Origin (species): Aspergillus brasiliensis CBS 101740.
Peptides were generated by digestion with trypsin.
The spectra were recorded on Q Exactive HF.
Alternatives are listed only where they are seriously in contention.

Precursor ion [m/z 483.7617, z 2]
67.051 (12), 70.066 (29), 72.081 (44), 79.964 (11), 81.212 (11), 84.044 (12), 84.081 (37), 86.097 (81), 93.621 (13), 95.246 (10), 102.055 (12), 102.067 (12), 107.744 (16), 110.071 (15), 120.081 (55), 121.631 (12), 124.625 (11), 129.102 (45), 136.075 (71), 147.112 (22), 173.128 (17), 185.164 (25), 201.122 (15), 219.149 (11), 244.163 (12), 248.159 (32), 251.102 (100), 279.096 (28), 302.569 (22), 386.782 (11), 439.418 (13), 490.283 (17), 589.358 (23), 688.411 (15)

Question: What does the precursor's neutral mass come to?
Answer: Neutral mass = 2 × (m/z − 1.00728) = 965.509 Da.

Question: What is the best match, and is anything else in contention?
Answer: DYVVIETK, 99%

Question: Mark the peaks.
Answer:
147.11 y1
248.16 y2
490.28 y4
589.36 y5
279.10 b2
129.10 y1-H2O
251.10 a2
72.08 V immonium
84.04 E-H2O immonium
84.08 K-NH3 immonium
86.10 L/I immonium
102.06 E immonium
136.08 Y immonium

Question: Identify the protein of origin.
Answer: phosphatidylserine decarboxylase (ASPBRDRAFT_46668, A0A1L9U9U3), residues 240 to 247.

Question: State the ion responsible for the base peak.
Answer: Ion: a2. m/z: 251.102. Corresponds to the first 2 residues (DY), charge 1+, minus CO.

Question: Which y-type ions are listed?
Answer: y1, y2, y4 and y5.

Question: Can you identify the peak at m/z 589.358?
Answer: Assignment for m/z 589.358: y5, i.e. the last 5 residues (VIETK), charge 1+.